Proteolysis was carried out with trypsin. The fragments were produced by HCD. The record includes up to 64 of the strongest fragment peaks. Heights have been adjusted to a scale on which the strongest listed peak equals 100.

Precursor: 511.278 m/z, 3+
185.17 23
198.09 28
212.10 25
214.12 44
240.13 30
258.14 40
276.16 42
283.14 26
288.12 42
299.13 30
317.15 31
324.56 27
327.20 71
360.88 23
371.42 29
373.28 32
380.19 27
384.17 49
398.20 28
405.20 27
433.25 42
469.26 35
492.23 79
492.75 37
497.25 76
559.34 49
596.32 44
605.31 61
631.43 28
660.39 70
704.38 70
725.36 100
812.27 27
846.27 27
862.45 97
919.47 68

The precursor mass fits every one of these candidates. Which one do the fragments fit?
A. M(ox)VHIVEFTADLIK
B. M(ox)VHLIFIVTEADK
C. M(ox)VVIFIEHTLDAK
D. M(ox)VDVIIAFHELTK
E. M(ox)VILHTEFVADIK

Answer: A
Matched b and y fragment ions: 7 for A, 2 for B, 0 for C, 0 for D and 0 for E.

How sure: 0.99
Peak labels:
mz,ion
725.36,b6
497.25,b4
660.39,y6
919.47,y8-17
384.17,b3
559.34,y5
596.32,b5
433.25,b4-64
288.12,internal TAD
469.26,a4
373.28,y3